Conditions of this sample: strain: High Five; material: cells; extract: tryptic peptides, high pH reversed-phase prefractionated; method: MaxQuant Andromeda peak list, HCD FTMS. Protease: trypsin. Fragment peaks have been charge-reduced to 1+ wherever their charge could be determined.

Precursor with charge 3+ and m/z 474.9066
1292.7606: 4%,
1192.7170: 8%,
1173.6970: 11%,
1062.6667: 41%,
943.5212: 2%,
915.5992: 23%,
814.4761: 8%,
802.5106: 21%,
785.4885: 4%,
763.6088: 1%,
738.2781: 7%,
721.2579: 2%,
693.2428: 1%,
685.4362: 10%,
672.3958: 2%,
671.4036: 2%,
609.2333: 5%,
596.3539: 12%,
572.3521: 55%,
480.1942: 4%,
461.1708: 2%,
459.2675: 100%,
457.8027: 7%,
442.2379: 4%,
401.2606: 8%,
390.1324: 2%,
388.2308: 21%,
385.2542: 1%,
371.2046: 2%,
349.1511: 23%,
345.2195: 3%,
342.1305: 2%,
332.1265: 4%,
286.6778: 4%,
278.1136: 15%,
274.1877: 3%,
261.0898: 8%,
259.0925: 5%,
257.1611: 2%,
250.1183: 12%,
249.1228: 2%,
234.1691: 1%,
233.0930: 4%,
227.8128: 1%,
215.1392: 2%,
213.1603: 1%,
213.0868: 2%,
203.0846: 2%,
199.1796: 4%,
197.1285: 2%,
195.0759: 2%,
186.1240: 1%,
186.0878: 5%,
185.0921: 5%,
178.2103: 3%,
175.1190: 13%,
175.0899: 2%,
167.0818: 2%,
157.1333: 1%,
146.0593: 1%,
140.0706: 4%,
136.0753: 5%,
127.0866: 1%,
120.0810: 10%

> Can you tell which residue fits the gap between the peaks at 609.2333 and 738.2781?
It works out to 129.0448, which fits glutamate (E) (residue mass 129.0426).

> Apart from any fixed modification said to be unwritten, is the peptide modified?
No modifications to list.

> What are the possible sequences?
1. NYAMEELIANVR (0.99)

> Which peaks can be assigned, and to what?
136.0753  imm Y
175.0899  internal AM-CO
175.1190  y1
186.0878  internal AN
203.0846  internal AM
250.1183  a2
257.1611  y2-NH3
259.0925  internal EE
261.0898  b2-NH3
274.1877  y2
278.1136  b2
286.6778  y5²⁺
332.1265  b3-NH3
349.1511  b3
371.2046  y3-NH3
388.2308  y3
390.1324  internal MEE
442.2379  y4-NH3
459.2675  y4
461.1708  internal AMEE
480.1942  b4
572.3521  y5
609.2333  b5
685.4362  y6
738.2781  b6
814.4761  y7
943.5212  y8

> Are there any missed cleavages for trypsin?
No missed sites.